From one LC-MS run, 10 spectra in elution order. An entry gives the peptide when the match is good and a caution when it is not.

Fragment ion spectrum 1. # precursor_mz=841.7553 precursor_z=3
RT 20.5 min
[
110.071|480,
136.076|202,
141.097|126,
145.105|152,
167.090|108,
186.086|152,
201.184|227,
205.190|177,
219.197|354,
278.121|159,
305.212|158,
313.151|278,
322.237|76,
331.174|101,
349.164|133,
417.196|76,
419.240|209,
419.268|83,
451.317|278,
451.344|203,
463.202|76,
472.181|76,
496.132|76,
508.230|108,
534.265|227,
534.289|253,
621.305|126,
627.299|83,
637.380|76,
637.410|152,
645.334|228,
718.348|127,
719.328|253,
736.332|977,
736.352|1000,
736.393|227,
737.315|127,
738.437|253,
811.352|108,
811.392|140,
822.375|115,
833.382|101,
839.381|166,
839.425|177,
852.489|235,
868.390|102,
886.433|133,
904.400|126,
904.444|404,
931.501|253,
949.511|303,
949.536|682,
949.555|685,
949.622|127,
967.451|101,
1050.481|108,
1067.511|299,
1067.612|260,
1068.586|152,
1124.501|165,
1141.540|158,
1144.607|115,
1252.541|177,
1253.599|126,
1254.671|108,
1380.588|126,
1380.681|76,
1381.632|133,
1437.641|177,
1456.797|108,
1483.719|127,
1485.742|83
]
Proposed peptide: (itraq8)-NDSDPAYGQQGHPNTWK(itraq8) (0.99)
Backbone bonds with an ion: 13 of 16 | Stretches of unproven order: N1-D2, Q9-G11
Peak identities: {"736.332": "b4", "949.536": "y5", "110.071": "H immonium", "904.444": "b6", "1067.511": "b7", "313.151": "internal PNT", "451.317": "y1", "534.289": "b2", "719.328": "b4-17", "738.437": "y3", "852.489": "y4", "136.076": "Y immonium", "1437.641": "b11", "1124.501": "b8", "305.212": "tag ion", "637.410": "y2", "1068.586": "y6-18", "886.433": "b6-18", "621.305": "b3", "1254.671": "y8-17", "1050.481": "b7-17", "833.382": "b5"}

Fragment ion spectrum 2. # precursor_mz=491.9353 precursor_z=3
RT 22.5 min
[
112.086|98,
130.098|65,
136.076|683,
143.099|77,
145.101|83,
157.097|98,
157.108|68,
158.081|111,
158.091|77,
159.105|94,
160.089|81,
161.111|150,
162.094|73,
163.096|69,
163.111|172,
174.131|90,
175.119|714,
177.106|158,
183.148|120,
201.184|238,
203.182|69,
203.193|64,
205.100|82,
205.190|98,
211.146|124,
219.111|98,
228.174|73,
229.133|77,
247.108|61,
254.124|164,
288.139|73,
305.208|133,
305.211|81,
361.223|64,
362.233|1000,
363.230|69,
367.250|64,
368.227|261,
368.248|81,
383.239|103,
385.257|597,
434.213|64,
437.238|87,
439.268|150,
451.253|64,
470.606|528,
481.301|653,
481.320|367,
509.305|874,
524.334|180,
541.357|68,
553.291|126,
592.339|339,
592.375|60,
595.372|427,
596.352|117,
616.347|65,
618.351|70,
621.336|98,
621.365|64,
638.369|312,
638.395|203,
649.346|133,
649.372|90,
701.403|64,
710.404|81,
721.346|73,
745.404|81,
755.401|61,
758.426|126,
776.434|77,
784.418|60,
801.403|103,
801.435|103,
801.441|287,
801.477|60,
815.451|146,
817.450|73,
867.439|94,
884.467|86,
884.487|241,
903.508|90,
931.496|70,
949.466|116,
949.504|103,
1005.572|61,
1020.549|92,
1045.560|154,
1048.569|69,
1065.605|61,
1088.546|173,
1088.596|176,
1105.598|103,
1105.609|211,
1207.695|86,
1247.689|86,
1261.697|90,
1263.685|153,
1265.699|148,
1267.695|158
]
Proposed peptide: (itraq8)-GFM(ox)YNRPLR (0.98)
Backbone bonds with an ion: 5 of 8 | Stretches of unproven order: M3-N5, P7-L8
Peak identities: {"362.233": "b1", "509.305": "b2", "175.119": "y1", "136.076": "Y immonium", "481.301": "a2", "385.257": "y3", "470.606": "p-64^3+", "592.339": "b3-64", "638.369": "y5-17", "368.227": "y3-17", "524.334": "y4-17", "801.403": "b4-18", "801.435": "y6-17", "112.086": "R-17 immonium", "305.211": "tag ion", "158.091": "y1-17", "1048.569": "y8-64", "157.108": "y1-18", "541.357": "y4", "434.213": "internal YNR", "755.401": "b4-64"}

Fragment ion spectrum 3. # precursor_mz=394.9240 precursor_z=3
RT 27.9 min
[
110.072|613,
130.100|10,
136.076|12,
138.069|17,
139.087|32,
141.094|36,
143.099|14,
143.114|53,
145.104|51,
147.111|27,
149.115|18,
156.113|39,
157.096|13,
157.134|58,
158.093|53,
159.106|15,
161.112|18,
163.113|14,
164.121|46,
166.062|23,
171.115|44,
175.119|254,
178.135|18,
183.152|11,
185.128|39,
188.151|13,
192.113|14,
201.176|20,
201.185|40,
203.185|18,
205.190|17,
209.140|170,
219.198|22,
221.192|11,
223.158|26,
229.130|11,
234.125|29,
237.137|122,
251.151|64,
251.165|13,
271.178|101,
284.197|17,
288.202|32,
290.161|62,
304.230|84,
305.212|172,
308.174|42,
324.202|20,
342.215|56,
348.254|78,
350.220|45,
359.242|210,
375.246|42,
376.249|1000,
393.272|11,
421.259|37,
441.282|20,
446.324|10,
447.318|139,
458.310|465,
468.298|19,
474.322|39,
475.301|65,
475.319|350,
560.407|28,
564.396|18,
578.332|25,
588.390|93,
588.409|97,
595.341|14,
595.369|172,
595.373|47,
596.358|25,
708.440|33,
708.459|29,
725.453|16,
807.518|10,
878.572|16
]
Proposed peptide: (itraq8)-AVLHVALR (0.99)
Backbone bonds with an ion: 7 of 7 | Stretches of unproven order: none
Peak identities: {"376.249": "b1", "110.072": "H immonium", "458.310": "y4", "475.319": "b2", "175.119": "y1", "359.242": "y3", "595.369": "y5", "305.212": "tag ion", "209.140": "internal HV-28", "447.318": "a2", "237.137": "internal HV", "271.178": "y2-17", "588.409": "b3", "348.254": "a1", "251.151": "internal LH", "157.134": "internal AL-28", "342.215": "y3-17", "158.093": "y1-17", "350.220": "internal VLH", "308.174": "internal HVA", "185.128": "internal AL", "421.259": "internal LHVA", "288.202": "y2", "708.459": "y6", "560.407": "a3", "578.332": "y5-17", "441.282": "y4-17", "284.197": "internal VAL", "725.453": "b4", "807.518": "y7"}

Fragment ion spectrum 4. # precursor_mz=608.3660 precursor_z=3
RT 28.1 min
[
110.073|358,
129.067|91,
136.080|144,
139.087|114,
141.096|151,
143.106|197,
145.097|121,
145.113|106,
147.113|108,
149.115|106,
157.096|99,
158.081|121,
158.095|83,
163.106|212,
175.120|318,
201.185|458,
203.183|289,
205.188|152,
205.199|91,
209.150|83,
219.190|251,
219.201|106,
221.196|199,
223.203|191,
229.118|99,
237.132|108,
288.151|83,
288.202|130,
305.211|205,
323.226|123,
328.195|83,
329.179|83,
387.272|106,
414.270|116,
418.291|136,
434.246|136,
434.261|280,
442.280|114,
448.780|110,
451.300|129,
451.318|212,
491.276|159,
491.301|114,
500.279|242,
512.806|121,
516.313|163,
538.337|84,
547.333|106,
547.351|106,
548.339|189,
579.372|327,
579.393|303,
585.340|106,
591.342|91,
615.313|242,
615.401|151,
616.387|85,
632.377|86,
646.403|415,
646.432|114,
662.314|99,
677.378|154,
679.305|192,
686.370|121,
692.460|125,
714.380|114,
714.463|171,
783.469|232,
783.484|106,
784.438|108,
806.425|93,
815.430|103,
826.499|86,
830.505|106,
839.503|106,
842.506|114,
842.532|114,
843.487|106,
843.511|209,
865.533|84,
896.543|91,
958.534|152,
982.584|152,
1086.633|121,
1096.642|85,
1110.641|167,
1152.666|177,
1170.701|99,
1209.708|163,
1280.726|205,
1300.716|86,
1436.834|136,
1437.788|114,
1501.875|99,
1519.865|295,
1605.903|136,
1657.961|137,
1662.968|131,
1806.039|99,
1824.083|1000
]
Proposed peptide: (itraq8)-EK(itraq8)DQVVEVLR (0.90)
Backbone bonds with an ion: 7 of 9 | Stretches of unproven order: K2-D3
Peak identities: {"175.120": "y1", "434.261": "b1", "714.463": "y6", "516.313": "y4", "1436.834": "b7", "288.202": "y2", "491.301": "b3^2+", "842.506": "y7", "387.272": "y3", "158.095": "y1-17"}

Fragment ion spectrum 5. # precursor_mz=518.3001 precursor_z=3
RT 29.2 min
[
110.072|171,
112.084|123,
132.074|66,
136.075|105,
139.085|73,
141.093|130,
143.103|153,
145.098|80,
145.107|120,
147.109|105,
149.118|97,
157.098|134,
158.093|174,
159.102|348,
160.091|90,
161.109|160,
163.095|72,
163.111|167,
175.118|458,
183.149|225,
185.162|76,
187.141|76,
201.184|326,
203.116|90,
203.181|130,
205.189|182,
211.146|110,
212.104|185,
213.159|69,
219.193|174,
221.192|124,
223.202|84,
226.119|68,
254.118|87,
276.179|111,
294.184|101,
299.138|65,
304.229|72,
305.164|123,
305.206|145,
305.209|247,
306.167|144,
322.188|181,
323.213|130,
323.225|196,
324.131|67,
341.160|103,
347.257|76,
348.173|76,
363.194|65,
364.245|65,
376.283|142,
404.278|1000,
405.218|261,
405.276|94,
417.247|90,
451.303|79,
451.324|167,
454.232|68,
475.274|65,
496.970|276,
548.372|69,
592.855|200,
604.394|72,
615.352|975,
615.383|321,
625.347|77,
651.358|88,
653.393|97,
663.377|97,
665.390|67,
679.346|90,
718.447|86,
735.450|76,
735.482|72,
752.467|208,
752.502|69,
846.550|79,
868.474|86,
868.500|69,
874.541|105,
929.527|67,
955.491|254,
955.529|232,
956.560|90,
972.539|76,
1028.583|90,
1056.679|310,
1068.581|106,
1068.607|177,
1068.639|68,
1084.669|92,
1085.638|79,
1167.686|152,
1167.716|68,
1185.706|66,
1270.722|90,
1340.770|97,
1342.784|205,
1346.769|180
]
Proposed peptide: (itraq8)-VLSNRPIM(ox)FR (0.99)
Backbone bonds with an ion: 7 of 9 | Stretches of unproven order: L2-S3, P6-I7
Peak identities: {"404.278": "b1", "175.118": "y1", "1056.679": "a7", "496.970": "p-64^3+", "305.209": "tag ion", "322.188": "y2", "158.093": "y1-17", "376.283": "a1", "305.164": "y2-17", "874.541": "b5", "1084.669": "b7", "679.346": "y5", "718.447": "b4", "604.394": "b3", "1167.716": "b8-64"}

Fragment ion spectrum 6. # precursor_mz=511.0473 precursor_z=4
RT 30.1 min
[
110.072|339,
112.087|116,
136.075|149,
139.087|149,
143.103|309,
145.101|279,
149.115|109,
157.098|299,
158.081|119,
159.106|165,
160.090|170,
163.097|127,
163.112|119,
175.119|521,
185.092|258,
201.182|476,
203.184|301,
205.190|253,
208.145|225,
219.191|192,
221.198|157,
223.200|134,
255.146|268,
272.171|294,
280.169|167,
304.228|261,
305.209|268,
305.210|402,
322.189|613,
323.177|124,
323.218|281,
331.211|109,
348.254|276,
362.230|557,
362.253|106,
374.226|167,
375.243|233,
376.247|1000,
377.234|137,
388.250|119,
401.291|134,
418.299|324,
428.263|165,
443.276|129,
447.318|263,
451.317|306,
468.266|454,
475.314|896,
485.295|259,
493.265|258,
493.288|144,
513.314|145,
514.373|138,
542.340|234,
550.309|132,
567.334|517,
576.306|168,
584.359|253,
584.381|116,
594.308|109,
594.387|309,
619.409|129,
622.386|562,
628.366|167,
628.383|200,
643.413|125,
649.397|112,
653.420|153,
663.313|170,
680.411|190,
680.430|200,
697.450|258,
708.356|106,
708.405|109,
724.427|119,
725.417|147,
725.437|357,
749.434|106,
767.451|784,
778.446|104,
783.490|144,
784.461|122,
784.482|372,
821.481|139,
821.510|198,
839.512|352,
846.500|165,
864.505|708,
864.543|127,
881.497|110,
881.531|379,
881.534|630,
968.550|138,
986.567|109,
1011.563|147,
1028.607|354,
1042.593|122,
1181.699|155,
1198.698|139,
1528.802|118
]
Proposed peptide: (itraq8)-GMTNEEK(itraq8)EILIR (0.90)
Backbone bonds with an ion: 8 of 11 | Stretches of unproven order: E5-K7
Peak identities: {"362.230": "b1", "175.119": "y1", "305.210": "tag ion", "493.265": "b2", "576.306": "b3-18", "514.373": "y4", "401.291": "y3", "643.413": "y5", "724.427": "y9^2+", "112.087": "R-17 immonium", "708.356": "b4"}

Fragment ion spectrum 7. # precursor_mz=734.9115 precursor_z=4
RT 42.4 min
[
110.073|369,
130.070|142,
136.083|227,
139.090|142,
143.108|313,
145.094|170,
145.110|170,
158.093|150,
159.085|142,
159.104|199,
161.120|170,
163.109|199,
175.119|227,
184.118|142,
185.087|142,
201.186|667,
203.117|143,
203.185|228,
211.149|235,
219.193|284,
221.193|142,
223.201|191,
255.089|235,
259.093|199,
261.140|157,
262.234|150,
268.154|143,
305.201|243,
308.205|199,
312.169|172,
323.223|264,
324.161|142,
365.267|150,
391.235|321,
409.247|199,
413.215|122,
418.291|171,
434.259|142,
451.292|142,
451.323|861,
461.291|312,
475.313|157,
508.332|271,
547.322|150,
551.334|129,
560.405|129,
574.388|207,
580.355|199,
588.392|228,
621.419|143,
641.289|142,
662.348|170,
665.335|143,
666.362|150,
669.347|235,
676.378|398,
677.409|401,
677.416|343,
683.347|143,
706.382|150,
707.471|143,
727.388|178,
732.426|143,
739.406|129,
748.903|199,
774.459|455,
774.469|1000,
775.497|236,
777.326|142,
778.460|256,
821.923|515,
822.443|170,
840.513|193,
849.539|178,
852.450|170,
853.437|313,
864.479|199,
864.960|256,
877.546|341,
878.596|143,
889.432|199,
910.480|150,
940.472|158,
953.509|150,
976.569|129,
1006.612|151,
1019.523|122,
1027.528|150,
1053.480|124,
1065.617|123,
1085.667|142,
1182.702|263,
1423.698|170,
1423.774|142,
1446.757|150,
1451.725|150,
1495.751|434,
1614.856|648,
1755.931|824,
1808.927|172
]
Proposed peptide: no reliable match

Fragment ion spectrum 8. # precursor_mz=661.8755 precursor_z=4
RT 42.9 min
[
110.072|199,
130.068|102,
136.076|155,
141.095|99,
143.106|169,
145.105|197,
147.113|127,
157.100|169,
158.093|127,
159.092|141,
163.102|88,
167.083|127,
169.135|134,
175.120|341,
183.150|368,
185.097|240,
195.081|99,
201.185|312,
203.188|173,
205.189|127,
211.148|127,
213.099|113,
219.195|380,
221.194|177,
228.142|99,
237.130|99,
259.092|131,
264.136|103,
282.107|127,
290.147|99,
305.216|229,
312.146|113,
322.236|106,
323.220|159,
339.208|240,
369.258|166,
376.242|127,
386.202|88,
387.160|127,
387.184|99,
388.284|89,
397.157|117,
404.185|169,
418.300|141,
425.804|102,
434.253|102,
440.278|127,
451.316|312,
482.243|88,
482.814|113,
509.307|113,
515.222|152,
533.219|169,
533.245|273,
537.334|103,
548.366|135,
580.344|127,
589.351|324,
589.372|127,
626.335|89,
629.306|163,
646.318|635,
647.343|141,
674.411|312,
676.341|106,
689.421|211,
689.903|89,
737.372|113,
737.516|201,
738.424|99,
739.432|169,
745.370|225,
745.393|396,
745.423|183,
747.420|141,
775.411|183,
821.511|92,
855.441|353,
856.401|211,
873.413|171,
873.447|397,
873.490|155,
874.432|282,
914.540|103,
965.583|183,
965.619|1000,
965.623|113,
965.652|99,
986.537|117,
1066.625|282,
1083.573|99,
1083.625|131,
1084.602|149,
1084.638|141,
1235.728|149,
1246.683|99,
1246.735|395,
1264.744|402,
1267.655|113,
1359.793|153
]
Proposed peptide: (itraq8)-K(itraq8)LDPDSIPSPIQVIENDR (0.99)
Backbone bonds with an ion: 14 of 17 | Stretches of unproven order: P4-D5, P8-S9, I14-E15
Peak identities: {"646.318": "y5", "1264.744": "b6", "873.447": "y7", "745.393": "y6", "1246.735": "b6-18", "855.441": "y7-18", "175.120": "y1", "589.351": "b5^2+", "305.216": "tag ion", "689.421": "b7^2+", "856.401": "y7-17", "737.516": "b1", "404.185": "y3", "369.258": "b1^2+", "1359.793": "b7-18", "515.222": "y4-18", "580.344": "b5-18^2+", "158.093": "y1-17", "387.160": "y3-17", "986.537": "y8", "965.623": "b3", "1267.655": "y11", "425.804": "b2^2+", "290.147": "y2", "1083.573": "y9"}

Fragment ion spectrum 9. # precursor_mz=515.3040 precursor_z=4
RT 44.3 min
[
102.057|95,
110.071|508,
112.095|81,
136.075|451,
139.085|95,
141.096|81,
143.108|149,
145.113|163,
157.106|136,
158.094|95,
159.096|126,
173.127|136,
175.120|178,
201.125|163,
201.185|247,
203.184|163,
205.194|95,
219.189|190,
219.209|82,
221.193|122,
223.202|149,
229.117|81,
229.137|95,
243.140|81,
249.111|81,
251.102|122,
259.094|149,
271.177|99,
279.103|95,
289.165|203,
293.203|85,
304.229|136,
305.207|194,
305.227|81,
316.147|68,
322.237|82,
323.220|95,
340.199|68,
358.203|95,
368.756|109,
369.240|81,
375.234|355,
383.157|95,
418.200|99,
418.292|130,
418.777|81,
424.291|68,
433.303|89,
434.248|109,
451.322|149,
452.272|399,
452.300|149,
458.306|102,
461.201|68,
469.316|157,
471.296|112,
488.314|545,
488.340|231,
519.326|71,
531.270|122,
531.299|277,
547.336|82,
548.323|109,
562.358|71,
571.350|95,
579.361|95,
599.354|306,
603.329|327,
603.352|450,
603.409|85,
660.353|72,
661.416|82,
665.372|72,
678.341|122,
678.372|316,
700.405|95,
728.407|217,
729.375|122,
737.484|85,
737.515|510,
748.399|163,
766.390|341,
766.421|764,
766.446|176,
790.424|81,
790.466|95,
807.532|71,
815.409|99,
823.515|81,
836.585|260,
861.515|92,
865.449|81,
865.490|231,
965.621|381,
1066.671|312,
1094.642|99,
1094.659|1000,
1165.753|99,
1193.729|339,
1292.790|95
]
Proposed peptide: (itraq8)-K(itraq8)VEEVVYDLSIR (0.99)
Backbone bonds with an ion: 10 of 11 | Stretches of unproven order: S10-I11
Peak identities: {"1094.659": "b4", "766.421": "y6", "488.314": "y4", "737.515": "b1", "136.075": "Y immonium", "603.352": "y5", "965.621": "b3", "375.234": "y3", "1193.729": "b5", "1066.671": "a4", "836.585": "b2", "865.490": "y7", "175.120": "y1", "748.399": "y6-18", "471.296": "y4-17", "271.177": "y2-17", "1292.790": "b6", "102.057": "E immonium", "158.094": "y1-17", "358.203": "y3-17"}

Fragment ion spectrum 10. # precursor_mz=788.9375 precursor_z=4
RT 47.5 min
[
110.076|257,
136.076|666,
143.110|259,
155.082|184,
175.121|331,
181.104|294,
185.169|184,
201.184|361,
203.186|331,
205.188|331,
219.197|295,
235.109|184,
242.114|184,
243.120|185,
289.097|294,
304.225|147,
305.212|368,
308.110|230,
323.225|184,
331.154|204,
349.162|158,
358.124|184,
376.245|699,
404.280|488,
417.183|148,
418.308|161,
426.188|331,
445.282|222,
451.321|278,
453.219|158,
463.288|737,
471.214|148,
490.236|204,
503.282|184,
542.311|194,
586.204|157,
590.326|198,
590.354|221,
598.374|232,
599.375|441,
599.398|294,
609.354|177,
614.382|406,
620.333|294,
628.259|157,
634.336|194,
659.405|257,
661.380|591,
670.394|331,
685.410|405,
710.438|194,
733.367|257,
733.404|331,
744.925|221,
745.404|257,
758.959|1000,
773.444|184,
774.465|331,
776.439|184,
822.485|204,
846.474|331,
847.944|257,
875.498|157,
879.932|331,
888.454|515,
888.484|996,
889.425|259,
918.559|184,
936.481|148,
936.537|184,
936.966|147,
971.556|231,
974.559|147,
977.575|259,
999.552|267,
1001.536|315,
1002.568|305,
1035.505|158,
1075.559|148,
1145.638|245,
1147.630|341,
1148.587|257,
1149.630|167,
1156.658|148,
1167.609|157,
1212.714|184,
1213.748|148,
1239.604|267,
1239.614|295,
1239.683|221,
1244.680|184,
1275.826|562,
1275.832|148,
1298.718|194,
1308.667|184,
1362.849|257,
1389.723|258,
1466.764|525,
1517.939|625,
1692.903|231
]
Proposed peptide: (itraq8)-ASPVNDIFC(cam)QSLPGSPFK(itraq8)PLTLR (0.99)
Backbone bonds with an ion: 12 of 22 | Stretches of unproven order: P3-V4, I7-C9, Q10-L12, P16-K18, P19-L22
Peak identities: {"758.959": "y11^2+", "888.484": "b6", "463.288": "b2", "376.245": "b1", "1275.826": "y8", "305.212": "tag ion", "175.121": "y1", "599.398": "y5", "659.405": "b4", "1362.849": "y9", "445.282": "b2-18", "490.236": "internal NDIF", "710.438": "y10^2+", "242.114": "internal PGS", "773.444": "b5", "1308.667": "b9"}

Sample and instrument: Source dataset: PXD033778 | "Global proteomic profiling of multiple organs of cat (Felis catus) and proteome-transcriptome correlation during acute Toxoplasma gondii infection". Organism: Felis catus. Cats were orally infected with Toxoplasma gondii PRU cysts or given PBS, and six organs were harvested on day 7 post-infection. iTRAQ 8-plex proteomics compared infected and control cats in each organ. Experimental condition: time: 7 days post-infection. Protein digestion was performed with trypsin. MS used: TripleTOF 5600.